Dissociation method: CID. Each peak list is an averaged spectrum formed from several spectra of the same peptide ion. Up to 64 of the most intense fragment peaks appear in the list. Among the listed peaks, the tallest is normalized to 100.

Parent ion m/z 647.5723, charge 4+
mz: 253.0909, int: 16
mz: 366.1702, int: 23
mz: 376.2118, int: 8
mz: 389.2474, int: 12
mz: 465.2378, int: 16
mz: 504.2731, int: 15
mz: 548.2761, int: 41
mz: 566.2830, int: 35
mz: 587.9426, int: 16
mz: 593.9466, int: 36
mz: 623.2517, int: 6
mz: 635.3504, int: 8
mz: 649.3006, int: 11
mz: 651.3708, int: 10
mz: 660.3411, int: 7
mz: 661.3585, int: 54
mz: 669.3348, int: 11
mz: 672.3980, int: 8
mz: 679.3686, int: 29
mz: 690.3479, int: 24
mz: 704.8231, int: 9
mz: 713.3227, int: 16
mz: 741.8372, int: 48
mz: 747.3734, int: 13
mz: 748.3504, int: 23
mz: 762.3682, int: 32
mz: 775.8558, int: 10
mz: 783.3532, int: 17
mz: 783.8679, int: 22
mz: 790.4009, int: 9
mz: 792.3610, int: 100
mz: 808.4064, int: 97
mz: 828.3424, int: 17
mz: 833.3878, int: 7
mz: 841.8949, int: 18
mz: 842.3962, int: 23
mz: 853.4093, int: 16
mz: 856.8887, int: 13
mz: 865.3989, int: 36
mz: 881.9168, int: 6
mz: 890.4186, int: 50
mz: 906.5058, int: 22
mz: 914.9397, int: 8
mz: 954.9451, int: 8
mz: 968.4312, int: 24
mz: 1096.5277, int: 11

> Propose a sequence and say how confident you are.
- DHIVTLEPVTGEAEKDYWDTIR (prob. 99%)

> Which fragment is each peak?
389.2474 y3, 504.2731 y4, 690.3479 y5, 853.4093 y6, 968.4312 y7, 1096.5277 y8, 713.3227 y11²⁺, 741.8372 y12²⁺, 792.3610 y13²⁺, 841.8949 y14²⁺, 890.4186 y15²⁺, 593.9466 y15³⁺, 954.9451 y16²⁺, 253.0909 b2, 366.1702 b3, 465.2378 b4, 566.2830 b5, 679.3686 b6, 808.4064 b7, 704.8231 y11-NH3²⁺, 783.3532 y13-H2O²⁺, 833.3878 y14-NH3²⁺, 881.9168 y15-NH3²⁺, 548.2761 b5-H2O, 661.3585 b6-H2O, 790.4009 b7-H2O, 651.3708 a6, 783.8679 y13-H2O²⁺ isotope, 842.3962 y14²⁺ isotope